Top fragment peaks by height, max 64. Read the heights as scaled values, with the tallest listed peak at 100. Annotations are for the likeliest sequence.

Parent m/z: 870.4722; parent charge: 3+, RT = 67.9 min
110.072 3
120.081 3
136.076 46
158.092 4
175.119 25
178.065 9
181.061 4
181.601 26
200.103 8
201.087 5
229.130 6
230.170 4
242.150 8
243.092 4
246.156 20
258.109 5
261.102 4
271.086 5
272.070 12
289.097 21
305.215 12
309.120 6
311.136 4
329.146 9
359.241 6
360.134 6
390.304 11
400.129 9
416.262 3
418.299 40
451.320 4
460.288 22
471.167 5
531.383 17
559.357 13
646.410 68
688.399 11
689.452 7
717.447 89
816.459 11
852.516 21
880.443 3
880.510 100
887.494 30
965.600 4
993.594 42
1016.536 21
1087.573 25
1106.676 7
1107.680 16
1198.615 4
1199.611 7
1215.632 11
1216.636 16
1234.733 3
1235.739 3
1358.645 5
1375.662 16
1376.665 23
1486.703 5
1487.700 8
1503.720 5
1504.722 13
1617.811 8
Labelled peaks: 175.12 -> y(1), 246.16 -> y(2), 359.24 -> y(3), 460.29 -> y(4), 559.36 -> y(5), 688.40 -> y(6), 816.46 -> y(7), 887.49 -> y(8), 1016.54 -> y(9), 1087.57 -> y(10), 1215.63 -> y(11), 1375.66 -> y(12), 1503.72 -> y(13), 418.30 -> b(1), 531.38 -> b(2), 646.41 -> b(3), 717.45 -> b(4), 880.51 -> b(5), 993.59 -> b(6), 1106.68 -> b(7), 1234.73 -> b(8), 158.09 -> y(1)-NH3, 229.13 -> y(2)-NH3, 1198.62 -> y(11)-NH3, 1358.65 -> y(12)-NH3, 1486.70 -> y(13)-NH3, 390.30 -> a(1), 689.45 -> a(4), 852.52 -> a(5), 965.60 -> a(6), 200.10 -> int QA, 201.09 -> int AE, 242.15 -> int IQ, 258.11 -> int QE, 261.10 -> int QC(cam)-CO, 289.10 -> int QC(cam), 311.14 -> int QAE-H2O, 329.15 -> int QAE, 360.13 -> int C(cam)QA, 136.08 -> imm. Y, 305.22 -> cleaved tag, 1216.64 -> y(11) 13C, 1235.74 -> b(8) 13C, 1376.67 -> y(12) 13C, 1487.70 -> y(13)-NH3 13C
Candidate: (tmtpro)-LIDAYIIQC(cam)QAEAQEVTIAR
Estimated confidence: near certain
Chemical formula: C108[13C]7H190N28[15N]2O36S | Theoretical neutral mass: 2608.3855 Da | Organism: Mus musculus

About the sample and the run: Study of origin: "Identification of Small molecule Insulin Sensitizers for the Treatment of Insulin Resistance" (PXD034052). The biological material was derived from Mus musculus. Conditions of this sample: multiplex: pooled TMTpro-16plex channels of mixed experimental conditions. Digestion of the proteins employed trypsin. Spectra were recorded on Orbitrap Eclipse using HCD fragmentation.